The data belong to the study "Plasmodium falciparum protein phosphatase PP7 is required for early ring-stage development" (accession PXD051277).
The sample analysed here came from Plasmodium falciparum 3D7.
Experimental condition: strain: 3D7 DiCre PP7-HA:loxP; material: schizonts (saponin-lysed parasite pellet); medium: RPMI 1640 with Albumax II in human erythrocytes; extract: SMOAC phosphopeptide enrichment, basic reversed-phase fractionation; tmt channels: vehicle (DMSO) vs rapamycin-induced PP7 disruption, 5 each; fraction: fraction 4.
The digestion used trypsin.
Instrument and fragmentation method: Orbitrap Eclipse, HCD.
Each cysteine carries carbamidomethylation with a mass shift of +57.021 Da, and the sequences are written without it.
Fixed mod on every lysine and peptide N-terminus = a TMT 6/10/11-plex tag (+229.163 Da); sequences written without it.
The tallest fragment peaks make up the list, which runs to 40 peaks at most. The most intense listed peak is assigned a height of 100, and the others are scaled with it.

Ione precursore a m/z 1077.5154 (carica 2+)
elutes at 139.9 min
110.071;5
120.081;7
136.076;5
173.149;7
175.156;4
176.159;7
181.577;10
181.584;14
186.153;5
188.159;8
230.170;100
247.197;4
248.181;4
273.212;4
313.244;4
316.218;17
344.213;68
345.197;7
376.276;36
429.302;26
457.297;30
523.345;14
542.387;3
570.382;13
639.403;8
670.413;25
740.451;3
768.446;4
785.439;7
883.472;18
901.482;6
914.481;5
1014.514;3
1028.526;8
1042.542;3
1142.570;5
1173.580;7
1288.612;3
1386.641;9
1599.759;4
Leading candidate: NILS(+79.97)EDMQEDFFK
Confidence: 99%
Competing matches: -
PTMs: phosphorylation on S4; Error: +0.2 ppm; Share of listed intensity explained: 81%; Backbone bonds with an ion: 11 of 12; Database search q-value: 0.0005; Protein: Uncharacterized protein (PF3D7_1464500, Q8IKJ2); Location: 2601-2613; Neutral mass: 2153.016 Da; Order not fixed by the main ion series: S4-E5
Assignments:
mz,ion
230.170,cleaved tag
344.213,b1
376.276,y1
457.297,b2
429.302,a2
670.413,y3
883.472,b6-H3PO4
316.218,a1
523.345,y2
570.382,b3
1386.641,b10-H3PO4
1028.526,prec-H3PO4²⁺
639.403,b4-H3PO4
1173.580,y7
120.081,imm(F)
785.439,y4
914.481,y5
1142.570,b8-H3PO4
768.446,b5-H3PO4
1599.759,y11-H3PO4
1014.514,b7-H3PO4
542.387,a3
1288.612,y8
1042.542,y6